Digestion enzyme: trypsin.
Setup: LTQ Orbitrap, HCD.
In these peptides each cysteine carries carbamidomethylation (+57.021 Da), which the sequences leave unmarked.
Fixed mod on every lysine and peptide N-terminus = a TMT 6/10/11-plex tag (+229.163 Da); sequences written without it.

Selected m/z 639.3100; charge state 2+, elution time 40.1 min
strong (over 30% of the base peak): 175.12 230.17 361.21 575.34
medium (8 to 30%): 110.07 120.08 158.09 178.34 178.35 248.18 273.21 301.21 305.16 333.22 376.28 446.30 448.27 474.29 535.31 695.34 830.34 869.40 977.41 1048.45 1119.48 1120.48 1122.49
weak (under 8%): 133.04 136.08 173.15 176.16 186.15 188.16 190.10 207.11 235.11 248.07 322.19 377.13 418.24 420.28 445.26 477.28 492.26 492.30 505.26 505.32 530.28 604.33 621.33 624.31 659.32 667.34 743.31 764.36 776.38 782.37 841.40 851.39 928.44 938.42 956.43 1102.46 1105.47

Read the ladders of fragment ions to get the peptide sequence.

Precursor m/z = 639.3100, charge = 2+, neutral mass = 1276.605 Da.

y ions in order from the C-terminus, measured from water plus a proton (19.018):
y1 175.12: +156.10 = R
y2 322.19: +147.07 = F
y(n) 743.31: +421.12 = a gap, not read here
y(n) 830.34: +87.03 = S
y(n) 977.41: +147.07 = F
End of the y ladder to MH+: 300.20 = A with the terminal +229.16

Series: b; read from: N-terminus; start: a proton (1.007):
b1 301.21: +300.20 = A with the terminal +229.16
b2 448.27: +147.06 = F
b3 535.31: +87.04 = S
b4 695.34: +160.03 = C(+57.02)
b5 782.37: +87.03 = S
b6 869.40: +87.03 = S
b7 956.43: +87.03 = S
From the end of the b ladder to the whole peptide (MH+, less water): 303.17 = a mass that would fit F + R

The peptide assignment is AFSCSSSFR, for which the calculated mass is 1276.607 Da.

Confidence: 99%
Fragment assignments: 230.17: intact tag | 175.12: y1 | 120.08: imm(F) | 301.21: b1 | 273.21: a1 | 695.34: b4 | 158.09: y1-NH3 | 448.27: b2 | 977.41: y8 | 535.31: b3 | 869.40: b6 | 830.34: y7 | 305.16: y2-NH3 | 928.44: a7 | 938.42: b7-H2O | 956.43: b7 | 782.37: b5 | 133.04: imm(C(cam)) | 841.40: a6 | 420.28: a2 | 764.36: b5-H2O | 851.39: b6-H2O | 667.34: a4 | 743.31: y6 | 322.19: y2